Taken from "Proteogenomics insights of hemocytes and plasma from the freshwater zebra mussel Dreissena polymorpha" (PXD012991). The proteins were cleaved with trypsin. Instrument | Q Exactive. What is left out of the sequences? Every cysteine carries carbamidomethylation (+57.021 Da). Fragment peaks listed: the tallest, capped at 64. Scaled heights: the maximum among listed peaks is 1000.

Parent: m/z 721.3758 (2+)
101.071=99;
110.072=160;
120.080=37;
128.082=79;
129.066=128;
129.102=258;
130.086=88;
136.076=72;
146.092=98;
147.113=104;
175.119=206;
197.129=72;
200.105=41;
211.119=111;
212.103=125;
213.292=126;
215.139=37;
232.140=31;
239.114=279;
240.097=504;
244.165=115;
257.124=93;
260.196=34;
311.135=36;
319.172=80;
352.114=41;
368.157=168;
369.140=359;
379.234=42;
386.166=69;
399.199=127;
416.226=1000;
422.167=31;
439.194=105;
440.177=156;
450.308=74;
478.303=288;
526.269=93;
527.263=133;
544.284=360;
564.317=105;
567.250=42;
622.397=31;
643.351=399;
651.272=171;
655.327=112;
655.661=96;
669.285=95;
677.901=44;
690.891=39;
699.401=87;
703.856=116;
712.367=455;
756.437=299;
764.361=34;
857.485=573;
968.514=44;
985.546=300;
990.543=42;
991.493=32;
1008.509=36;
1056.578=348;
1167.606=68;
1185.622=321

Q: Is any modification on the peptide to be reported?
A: The answer is no.

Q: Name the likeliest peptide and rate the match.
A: QQEAQTLVQPSGR
Posterior probability: 99%

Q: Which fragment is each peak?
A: 101.071 a1, 175.119 y1, 197.129 int. TL-H2O, 200.105 int. AQ, 215.139 int. TL, 232.140 y2, 239.114 b2-H2O, 240.097 b2-NH3, 257.124 b2, 319.172 y3, 368.157 b3-H2O, 369.140 b3-NH3, 386.166 b3, 399.199 y4-NH3, 416.226 y4, 439.194 b4-H2O, 440.177 b4-NH3, 526.269 y5-H2O, 544.284 y5, 567.250 b5-H2O, 643.351 y6, 669.285 b6-NH3, 712.367 precursor-H2O++, 756.437 y7, 857.485 y8, 968.514 y9-NH3, 985.546 y9, 1008.509 b9-H2O, 1056.578 y10, 1167.606 y11-H2O, 1185.622 y11

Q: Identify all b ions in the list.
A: b2 and b3.